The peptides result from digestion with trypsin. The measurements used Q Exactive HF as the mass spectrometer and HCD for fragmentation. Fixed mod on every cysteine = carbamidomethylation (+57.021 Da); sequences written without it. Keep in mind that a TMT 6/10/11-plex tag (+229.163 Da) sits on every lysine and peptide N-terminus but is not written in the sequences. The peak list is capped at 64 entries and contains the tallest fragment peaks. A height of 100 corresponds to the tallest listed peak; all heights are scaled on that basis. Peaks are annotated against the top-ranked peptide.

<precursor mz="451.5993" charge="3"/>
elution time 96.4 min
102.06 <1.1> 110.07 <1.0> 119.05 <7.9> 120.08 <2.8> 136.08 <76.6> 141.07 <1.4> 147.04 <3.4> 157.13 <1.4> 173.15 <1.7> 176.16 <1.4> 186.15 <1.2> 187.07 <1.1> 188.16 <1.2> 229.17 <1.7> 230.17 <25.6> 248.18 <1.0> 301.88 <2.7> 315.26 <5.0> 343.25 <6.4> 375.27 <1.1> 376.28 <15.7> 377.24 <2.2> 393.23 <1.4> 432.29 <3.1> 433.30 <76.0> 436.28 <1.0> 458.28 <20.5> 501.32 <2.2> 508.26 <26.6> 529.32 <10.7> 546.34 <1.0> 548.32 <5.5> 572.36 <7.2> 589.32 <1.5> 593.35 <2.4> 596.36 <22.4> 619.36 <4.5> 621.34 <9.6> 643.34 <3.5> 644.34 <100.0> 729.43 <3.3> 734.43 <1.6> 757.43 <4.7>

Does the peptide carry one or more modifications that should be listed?
Nope.

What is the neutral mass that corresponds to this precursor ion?
With 1.00728 as the proton mass, (m/z − 1.00728) × 3 = 1351.776 Da.

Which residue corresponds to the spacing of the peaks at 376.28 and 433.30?
The residue mass of glycine (G) is 57.02, which matches the gap of 57.02.

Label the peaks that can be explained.
ion	m/z
y1	376.28
y2	433.30
y3	548.32
y4	619.36
b1	393.23
b2	508.26
b3	621.34
b4	734.43
a3	593.35
internal AD	187.07
immonium Y	136.08
intact tag	230.17

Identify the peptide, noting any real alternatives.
{"YDIIADGK": "secure"}
Probable second peptide in the scan: IDADIYGK, 3+, precursor 451.60. Ions: b2 458.28, b3 529.32, y3 596.36, b4 644.34, b5 757.43